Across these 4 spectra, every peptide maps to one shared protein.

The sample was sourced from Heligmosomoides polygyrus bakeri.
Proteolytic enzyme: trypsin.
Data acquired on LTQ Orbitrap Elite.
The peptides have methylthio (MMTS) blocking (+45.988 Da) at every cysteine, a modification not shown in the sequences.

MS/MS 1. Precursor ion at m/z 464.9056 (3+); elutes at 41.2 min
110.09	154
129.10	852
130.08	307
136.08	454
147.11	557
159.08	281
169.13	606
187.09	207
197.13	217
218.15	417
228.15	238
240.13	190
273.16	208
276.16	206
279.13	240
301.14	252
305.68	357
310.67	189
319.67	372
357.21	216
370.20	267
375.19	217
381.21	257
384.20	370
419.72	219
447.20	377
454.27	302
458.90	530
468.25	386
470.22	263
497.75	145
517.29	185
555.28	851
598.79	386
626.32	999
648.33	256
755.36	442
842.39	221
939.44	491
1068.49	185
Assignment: PVKEPSEASSYAK 99%
Marked peaks:
136.08 → Y immonium
147.11 → y1
159.08 → internal-AS
169.13 → a2
197.13 → b2
218.15 → y2
276.16 → b5 2+
310.67 → b6-H2O 2+
375.19 → b7-H2O 2+
381.21 → y3
384.20 → b7 2+
419.72 → b8 2+
454.27 → b4
458.90 → parent-H2O 3+
468.25 → y4
470.22 → y9 2+
497.75 → b10-H2O 2+
555.28 → y5
598.79 → y11 2+
626.32 → y6
648.33 → y12 2+
755.36 → y7
842.39 → y8
939.44 → y9
1068.49 → y10

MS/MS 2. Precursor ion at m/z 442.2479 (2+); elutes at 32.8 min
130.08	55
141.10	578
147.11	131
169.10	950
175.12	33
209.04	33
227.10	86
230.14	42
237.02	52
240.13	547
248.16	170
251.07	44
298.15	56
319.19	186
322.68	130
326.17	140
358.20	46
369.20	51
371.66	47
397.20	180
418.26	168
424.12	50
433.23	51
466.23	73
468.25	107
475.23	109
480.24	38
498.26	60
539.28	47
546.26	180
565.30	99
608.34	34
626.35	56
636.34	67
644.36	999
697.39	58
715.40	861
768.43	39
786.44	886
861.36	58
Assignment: PAAPEVATK 99%
Marked peaks:
141.10 → a2
147.11 → y1
169.10 → b2
227.10 → internal-PE
240.13 → b3
248.16 → y2
322.68 → y6 2+
326.17 → internal-PEV
358.20 → y7 2+
418.26 → y4
466.23 → b5
498.26 → internal-PEVAT
565.30 → b6
608.34 → a7
626.35 → y6-H2O
636.34 → b7
644.36 → y6
697.39 → y7-H2O
715.40 → y7
768.43 → y8-H2O
786.44 → y8

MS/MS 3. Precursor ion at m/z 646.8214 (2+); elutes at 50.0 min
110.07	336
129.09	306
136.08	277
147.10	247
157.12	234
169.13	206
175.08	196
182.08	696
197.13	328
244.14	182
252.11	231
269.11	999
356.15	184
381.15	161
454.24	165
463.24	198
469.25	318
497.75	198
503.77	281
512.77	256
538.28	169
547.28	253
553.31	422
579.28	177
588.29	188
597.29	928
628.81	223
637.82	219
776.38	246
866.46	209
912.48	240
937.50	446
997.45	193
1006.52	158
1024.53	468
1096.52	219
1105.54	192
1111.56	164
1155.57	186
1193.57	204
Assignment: VPVKEPSEASSY 99%
Marked peaks:
136.08 → Y immonium
169.13 → a2
182.08 → y1
197.13 → b2
269.11 → y2
356.15 → y3
469.25 → b9 2+
503.77 → b10-H2O 2+
512.77 → b10 2+
547.28 → b11-H2O 2+
588.29 → y11-H2O 2+
597.29 → y11 2+
637.82 → parent-H2O 2+
866.46 → b8
937.50 → b9
997.45 → y9
1006.52 → b10-H2O
1024.53 → b10
1096.52 → y10
1111.56 → b11
1193.57 → y11

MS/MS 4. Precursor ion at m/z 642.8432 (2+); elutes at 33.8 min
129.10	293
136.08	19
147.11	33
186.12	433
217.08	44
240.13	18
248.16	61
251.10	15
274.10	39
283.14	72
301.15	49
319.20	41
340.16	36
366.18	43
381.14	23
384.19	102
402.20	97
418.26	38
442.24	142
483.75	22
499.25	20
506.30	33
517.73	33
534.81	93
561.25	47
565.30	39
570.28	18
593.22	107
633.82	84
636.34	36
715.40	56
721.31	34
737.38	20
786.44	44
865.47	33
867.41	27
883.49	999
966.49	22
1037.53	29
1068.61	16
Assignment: TDGKPAAPEVATK 99%
Marked peaks:
129.10 → y1-H2O
147.11 → y1
186.12 → internal-GK
217.08 → b2
240.13 → internal-PAA
248.16 → y2
274.10 → b3
301.15 → internal-DGK
319.20 → y3
384.19 → b4-H2O
402.20 → b4
418.26 → y4
442.24 → y9 2+
483.75 → b10 2+
499.25 → b5
506.30 → y10 2+
534.81 → y11 2+
565.30 → internal-PAAPEV
570.28 → b6
715.40 → y7
786.44 → y8
865.47 → y9-H2O
867.41 → b9
883.49 → y9
966.49 → b10
1037.53 → b11
1068.61 → y11

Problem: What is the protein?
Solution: DUF4794 domain-containing protein (HPBE_LOCUS426, A0A183F2Q1).

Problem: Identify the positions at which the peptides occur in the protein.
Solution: VPVKEPSEASSY (215-226), PVKEPSEASSYAK (216-228), TDGKPAAPEVATK (230-242), PAAPEVATK (234-242).

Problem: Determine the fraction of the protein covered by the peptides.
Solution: 27 of 355 residues; coverage 8%.